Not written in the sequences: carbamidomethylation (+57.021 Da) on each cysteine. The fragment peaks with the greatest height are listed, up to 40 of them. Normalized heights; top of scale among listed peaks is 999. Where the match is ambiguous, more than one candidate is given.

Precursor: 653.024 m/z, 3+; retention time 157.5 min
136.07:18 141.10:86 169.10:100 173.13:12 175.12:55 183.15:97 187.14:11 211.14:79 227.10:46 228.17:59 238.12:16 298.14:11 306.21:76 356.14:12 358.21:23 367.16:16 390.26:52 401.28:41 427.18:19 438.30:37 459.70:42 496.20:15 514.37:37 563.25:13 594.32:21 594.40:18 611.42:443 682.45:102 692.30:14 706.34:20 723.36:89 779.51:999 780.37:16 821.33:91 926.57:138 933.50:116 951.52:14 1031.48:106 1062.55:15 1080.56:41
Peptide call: VKS[Phospho]PAEEPLFPAPLLLR, 0.99
Mods: phosphorylation on S3
Matched intensity: 91%
Backbone bonds with an ion: 12 of 16
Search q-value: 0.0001
Protein: F-actin monooxygenase (Mical3, A0A8I6A4K7)
Position in protein: 1389-1405
Organism: Rattus norvegicus
Observed mass: 1956.050 Da
Residues the ladder does not order: V1-K2, S3-A5
Assigned peaks:
  141.10 internal-PA-CO
  169.10 internal-PA
  175.12 y1
  211.14 b2-NH3
  227.10 internal-EP
  228.17 b2
  298.14 internal-PAE
  306.21 y5²⁺
  356.14 internal-EEP
  358.21 internal-PLF
  390.26 y7²⁺
  401.28 y3
  427.18 internal-PAEE
  459.70 b8²⁺
  514.37 y4
  563.25 b5
  594.32 b6-H3PO4
  611.42 y5
  682.45 y6
  692.30 b6
  723.36 b7-H3PO4
  779.51 y7
  821.33 b7
  926.57 y8
  933.50 b9-H3PO4
  1031.48 b9
  1080.56 b10-H3PO4

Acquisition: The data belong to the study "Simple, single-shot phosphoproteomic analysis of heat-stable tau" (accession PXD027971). Organisms in this study: Macaca mulatta and Rattus norvegicus. The protease used was trypsin. Instrument | Q Exactive.